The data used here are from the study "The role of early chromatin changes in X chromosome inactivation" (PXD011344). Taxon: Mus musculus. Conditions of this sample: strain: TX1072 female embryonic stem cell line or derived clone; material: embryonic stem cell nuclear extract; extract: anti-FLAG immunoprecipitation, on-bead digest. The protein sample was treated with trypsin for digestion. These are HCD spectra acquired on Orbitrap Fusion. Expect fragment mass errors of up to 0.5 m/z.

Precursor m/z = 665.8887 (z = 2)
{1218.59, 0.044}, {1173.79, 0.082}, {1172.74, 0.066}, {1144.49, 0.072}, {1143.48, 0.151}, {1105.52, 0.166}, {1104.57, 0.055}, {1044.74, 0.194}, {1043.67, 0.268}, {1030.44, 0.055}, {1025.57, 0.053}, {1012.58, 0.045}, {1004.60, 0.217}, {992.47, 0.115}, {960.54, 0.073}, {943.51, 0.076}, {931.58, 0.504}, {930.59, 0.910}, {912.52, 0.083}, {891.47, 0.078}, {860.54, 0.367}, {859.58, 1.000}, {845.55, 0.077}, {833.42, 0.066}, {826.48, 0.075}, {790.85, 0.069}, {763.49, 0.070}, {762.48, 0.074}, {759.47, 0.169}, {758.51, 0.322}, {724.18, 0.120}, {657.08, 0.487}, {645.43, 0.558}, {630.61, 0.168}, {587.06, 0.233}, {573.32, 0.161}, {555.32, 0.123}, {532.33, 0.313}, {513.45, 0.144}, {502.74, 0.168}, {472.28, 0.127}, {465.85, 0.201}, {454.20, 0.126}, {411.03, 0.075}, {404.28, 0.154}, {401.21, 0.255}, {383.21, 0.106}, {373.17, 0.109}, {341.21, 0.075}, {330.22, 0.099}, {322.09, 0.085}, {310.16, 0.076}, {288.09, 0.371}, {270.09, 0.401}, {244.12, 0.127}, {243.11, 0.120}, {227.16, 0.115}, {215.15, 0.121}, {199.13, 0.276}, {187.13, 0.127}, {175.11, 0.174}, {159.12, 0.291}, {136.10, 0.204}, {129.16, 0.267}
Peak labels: 175.11 [y(1) +R], 404.28 [y(3) +TK], 532.33 [y(4) +Q], 645.43 [y(5) +I], 758.51 [y(6) +L], 859.58 [y(7) +T], 930.59 [y(8) +A], 465.85 [y(8)²⁺], 1043.67 [y(9) +L], 1172.74 [y(10) +E], 587.06 [y(10)²⁺], 630.61 [y(11)²⁺ +S], 159.12 [b(2) +AS], 288.09 [b(3) +E], 401.21 [b(4) +L], 472.28 [b(5) +A], 573.32 [b(6) +T], 912.52 [y(8)-H2O], 1025.57 [y(9)-H2O], 513.45 [y(9)-H2O²⁺], 270.09 [b(3)-H2O], 383.21 [b(4)-H2O], 454.20 [b(5)-H2O], 555.32 [b(6)-H2O], 373.17 [a(4)], 657.08 [parent-H2O²⁺], 759.47 [y(6) M+1], 860.54 [y(7) M+1], 931.58 [y(8) M+1], 1044.74 [y(9) M+1]
Ranking:
  ASELATLIQTKR, very high
Chemical formula: C57H103N17O19
Monoisotopic mass: 1329.7616 Da
Matched intensity: 69%
Cleavages seen: 10 of 11
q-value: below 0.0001
Source protein: Supervillin (Svil, Q8K4L3)
Taxon: Mus musculus
Observed mass: 1329.763 Da